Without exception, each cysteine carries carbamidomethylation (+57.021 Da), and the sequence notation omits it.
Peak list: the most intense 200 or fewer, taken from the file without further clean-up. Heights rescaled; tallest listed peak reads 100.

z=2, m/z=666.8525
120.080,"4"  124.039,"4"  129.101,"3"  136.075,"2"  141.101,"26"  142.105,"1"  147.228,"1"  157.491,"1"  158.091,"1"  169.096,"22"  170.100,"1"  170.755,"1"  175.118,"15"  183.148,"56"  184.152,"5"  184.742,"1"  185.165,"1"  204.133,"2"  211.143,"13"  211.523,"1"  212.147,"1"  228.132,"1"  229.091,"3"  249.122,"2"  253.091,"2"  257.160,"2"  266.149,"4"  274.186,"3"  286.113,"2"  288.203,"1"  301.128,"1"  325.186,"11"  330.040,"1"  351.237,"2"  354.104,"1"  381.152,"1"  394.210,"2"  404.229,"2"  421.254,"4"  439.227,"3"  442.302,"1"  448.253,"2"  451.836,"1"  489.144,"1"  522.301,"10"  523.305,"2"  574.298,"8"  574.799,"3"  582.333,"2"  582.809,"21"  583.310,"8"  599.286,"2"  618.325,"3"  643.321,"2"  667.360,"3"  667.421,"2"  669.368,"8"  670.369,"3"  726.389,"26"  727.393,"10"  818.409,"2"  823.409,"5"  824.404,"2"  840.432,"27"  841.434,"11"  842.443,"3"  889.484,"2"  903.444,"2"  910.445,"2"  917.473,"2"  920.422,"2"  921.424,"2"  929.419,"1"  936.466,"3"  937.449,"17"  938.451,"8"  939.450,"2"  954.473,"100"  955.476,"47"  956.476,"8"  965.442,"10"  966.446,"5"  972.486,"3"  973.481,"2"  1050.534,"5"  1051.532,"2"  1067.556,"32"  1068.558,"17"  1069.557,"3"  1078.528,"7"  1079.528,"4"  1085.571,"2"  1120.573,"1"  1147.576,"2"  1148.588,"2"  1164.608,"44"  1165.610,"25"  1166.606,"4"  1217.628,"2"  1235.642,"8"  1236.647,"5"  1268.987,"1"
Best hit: PAPINNGFTFVR - confident, 99%
Mods: none; Formula: C62H93N17O16; Intensity explained: 88%; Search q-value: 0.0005; Organism: Flavobacterium johnsoniae; Observed mass: 1331.690 Da
Identified fragments: immonium F at 120.08; a2+ at 141.10; a2+ isotope at 142.11; y1-NH3+ at 158.09; b2+ at 169.10; b2+ isotope at 170.10; y1+ at 175.12; PI-CO internal at 183.15; PI-CO internal isotope at 184.15; PI internal at 211.14; PI internal isotope at 212.15; IN internal at 228.13; NN internal at 229.09; FT internal at 249.12; y2-NH3+ at 257.16; b3+ at 266.15; y2+ at 274.19; NNG internal at 286.11; PIN internal at 325.19; y3-NH3+ at 404.23; y3+ at 421.25; PINN internal at 439.23; y4+ at 522.30; y4+ isotope at 523.31; y10-NH3++ at 574.30; y10-NH3++ isotope at 574.80; y10++ at 582.81; y10++ isotope at 583.31; y11++ at 618.33; PINNGF internal at 643.32; y5+ at 669.37; y5+ isotope at 670.37; y6+ at 726.39; y6+ isotope at 727.39; y7-NH3+ at 823.41; y7+ at 840.43; y7+ isotope at 841.43; y7+ 2nd isotope at 842.44; y8-H2O+ at 936.47; y8-NH3+ at 937.45; y8-NH3+ isotope at 938.45; y8-NH3+ 2nd isotope at 939.45; y8+ at 954.47; y8+ isotope at 955.48; y8+ 2nd isotope at 956.48; y9-NH3+ at 1050.53; y9-NH3+ isotope at 1051.53; y9+ at 1067.56; y9+ isotope at 1068.56; y9+ 2nd isotope at 1069.56; y10-NH3+ at 1147.58; y10-NH3+ isotope at 1148.59; y10+ at 1164.61; y10+ isotope at 1165.61; y10+ 2nd isotope at 1166.61; y11-H2O+ at 1217.63; y11+ at 1235.64; y11+ isotope at 1236.65

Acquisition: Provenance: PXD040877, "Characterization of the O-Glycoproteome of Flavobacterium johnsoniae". The origin of the sample is Flavobacterium johnsoniae UW101. enzyme=trypsin. Acquisition was done on Orbitrap Fusion Lumos.